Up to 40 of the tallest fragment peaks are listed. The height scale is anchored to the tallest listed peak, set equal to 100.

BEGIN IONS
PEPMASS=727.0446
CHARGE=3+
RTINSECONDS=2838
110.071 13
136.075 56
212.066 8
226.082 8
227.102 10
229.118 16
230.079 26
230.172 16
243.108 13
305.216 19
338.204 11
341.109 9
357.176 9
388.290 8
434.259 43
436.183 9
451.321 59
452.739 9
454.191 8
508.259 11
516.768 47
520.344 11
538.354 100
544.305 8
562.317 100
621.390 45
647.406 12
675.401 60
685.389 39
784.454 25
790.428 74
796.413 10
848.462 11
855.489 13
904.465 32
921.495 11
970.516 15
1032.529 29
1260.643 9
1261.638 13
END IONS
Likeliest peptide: (+304.21)-EQLDNQLDAYM(+15.99)SK(+304.21)
Match confidence: 0.99
Mods: a TMTpro tag on the N-terminus, oxidation on M11 and a TMTpro tag on K13
Calculated mass: 2178.1124 Da
Share of listed intensity explained: 81%
Bonds covered: 10 of 12
Taxon: Homo sapiens
Neutral mass: 2178.112 Da
Order not shown by the fragments: L7-D8, A9-Y10
Assigned peaks: 451.321: y1; 538.354: y2; 685.389: y3; 434.259: b1; 562.317: b2; 675.401: b3; 790.428: b4; 904.465: b5; 1032.529: b6; 1260.643: b8; 520.344: y2-H2O; 621.390: y3-CH4SO; 784.454: y4-CH4SO; 855.489: y5-CH4SO; 970.516: y6-CH4SO; 544.305: b2-H2O; 647.406: a3; 229.118: internal LD; 230.079: internal DN; 243.108: internal NQ; 357.176: internal QLD; 136.075: immonium Y; 305.216: whole tag; 1261.638: b8 iso1

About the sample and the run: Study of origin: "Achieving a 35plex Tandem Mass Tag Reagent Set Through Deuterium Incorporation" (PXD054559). Sampled organism(s): Homo sapiens. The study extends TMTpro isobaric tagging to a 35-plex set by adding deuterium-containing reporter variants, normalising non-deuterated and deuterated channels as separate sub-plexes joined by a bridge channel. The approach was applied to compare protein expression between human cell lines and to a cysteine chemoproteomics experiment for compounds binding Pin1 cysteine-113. Sample details: material: cells. The peptides come from proteins digested with trypsin. Fragmentation: HCD.